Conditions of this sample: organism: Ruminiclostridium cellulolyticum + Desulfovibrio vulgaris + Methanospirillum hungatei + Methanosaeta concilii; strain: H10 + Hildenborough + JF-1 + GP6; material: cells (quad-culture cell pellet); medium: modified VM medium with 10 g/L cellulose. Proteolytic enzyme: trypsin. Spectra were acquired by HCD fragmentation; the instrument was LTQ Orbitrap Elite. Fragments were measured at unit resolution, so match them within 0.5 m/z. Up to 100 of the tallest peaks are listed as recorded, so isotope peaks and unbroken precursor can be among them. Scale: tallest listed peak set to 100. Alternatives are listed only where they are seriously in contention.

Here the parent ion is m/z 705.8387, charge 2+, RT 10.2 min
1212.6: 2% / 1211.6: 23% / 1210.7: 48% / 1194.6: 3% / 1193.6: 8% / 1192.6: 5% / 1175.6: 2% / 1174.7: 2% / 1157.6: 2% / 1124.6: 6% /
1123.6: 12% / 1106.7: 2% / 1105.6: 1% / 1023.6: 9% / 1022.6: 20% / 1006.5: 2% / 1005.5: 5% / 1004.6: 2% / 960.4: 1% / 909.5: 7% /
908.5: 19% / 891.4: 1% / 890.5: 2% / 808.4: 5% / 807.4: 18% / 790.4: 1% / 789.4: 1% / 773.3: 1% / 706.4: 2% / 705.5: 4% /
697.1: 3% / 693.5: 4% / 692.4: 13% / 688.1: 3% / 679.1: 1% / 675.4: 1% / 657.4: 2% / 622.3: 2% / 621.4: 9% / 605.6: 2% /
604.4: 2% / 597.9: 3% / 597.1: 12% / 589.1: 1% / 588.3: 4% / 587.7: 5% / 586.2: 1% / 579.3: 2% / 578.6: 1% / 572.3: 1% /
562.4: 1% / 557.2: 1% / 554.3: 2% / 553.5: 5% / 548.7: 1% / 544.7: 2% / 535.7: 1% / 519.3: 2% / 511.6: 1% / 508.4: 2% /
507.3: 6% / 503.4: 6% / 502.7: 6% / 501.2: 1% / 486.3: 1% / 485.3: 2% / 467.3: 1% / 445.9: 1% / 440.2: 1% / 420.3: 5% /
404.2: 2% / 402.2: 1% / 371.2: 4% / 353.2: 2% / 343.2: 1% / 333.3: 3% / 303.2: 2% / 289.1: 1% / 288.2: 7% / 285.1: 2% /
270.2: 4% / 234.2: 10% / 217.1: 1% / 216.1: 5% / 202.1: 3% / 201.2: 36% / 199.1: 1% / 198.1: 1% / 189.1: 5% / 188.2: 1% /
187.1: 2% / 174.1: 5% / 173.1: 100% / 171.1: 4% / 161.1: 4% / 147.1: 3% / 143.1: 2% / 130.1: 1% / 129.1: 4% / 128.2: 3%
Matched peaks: 147.1 [y1], 234.2 [y2], 333.3 [y3], 420.3 [y4], 507.3 [y5], 621.4 [y6], 692.4 [y7], 807.4 [y8], 908.5 [y9], 1022.6 [y10], 1123.6 [y11], 1210.7 [y12], 201.2 [b2], 288.2 [b3], 503.4 [b5], 129.1 [y1-H2O], 216.1 [y2-H2O], 890.5 [y9-H2O], 1004.6 [y10-H2O], 1005.5 [y10-NH3], 1192.6 [y12-H2O], 1193.6 [y12-NH3], 597.1 [y12-H2O 2+], 270.2 [b3-H2O], 371.2 [b4-H2O], 173.1 [a2], 508.4 [y5 isotope], 622.3 [y6 isotope], 693.5 [y7 isotope], 808.4 [y8 isotope], 909.5 [y9 isotope], 1006.5 [y10-NH3 isotope], 1023.6 [y10 isotope], 1124.6 [y11 isotope], 1194.6 [y12-NH3 isotope], 1211.6 [y12 isotope]
Rank 1: TVSTNTDANSSVSK (confidence 99%)
Modified residues: none | Theoretical neutral mass: 1409.6634 Da | Intensity explained: 77% | Cleavages seen: 12 of 13 | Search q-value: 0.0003 | Protein's organism: Ruminiclostridium cellulolyticum | Measured neutral mass: 1409.663 Da